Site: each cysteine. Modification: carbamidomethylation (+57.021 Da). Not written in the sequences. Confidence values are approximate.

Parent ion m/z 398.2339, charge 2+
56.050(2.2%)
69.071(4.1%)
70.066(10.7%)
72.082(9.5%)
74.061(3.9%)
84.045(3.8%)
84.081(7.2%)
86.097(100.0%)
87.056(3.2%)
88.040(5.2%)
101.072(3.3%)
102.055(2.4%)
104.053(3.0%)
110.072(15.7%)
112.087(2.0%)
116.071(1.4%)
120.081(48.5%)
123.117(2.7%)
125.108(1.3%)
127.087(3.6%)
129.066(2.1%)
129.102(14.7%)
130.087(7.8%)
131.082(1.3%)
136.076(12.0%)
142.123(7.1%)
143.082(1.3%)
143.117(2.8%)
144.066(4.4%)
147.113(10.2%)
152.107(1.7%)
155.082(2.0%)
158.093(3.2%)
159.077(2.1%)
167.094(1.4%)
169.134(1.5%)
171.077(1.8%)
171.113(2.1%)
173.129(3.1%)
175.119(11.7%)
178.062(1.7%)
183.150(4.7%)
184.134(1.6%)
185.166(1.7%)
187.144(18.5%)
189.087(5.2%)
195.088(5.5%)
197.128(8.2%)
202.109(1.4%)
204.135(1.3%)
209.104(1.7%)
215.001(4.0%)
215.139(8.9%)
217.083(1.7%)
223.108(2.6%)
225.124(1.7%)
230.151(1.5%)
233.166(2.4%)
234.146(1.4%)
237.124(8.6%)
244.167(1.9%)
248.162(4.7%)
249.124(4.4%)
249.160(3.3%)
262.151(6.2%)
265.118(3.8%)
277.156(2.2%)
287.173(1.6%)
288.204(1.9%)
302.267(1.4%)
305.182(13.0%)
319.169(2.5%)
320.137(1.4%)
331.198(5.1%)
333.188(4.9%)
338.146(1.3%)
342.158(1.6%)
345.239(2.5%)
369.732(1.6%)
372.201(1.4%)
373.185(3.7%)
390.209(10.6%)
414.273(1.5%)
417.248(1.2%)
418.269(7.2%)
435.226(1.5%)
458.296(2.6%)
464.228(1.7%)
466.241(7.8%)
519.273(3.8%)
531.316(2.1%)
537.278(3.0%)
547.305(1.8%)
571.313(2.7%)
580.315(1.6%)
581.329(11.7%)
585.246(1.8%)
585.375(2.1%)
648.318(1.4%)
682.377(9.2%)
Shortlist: {"ITYLGTK": "secure, 99%"}
Elemental formula: C37H62N8O11; Error: -0.7 ppm; Protein match: Coronin (Esi_0099_0034, D8LU94); Order taken from the database: none
Explained peaks: immonium T = 74.061; immonium K-NH3 = 84.081; immonium L/I = 86.097; y1-H2O = 129.102; y1-NH3 = 130.087; immonium Y = 136.076; y1 = 147.113; a2 = 187.144; b2-H2O = 197.128; b2 = 215.139; y2-H2O = 230.151; y2 = 248.162; y3-H2O = 287.173; y3 = 305.182; y4 = 418.269; internal TYLG = 435.226; y5 = 581.329; y6 = 682.377

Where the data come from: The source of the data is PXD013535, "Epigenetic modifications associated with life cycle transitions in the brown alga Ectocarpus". The sample material stems from Ectocarpus siliculosus. Conditions of this sample: strain: Ec32; material: histones from isolated nuclei; extract: acid-extracted histones, SDS-PAGE gel band, protease digest. Digestion was done with trypsin. Data were collected with HCD fragmentation on Q Exactive HF-X.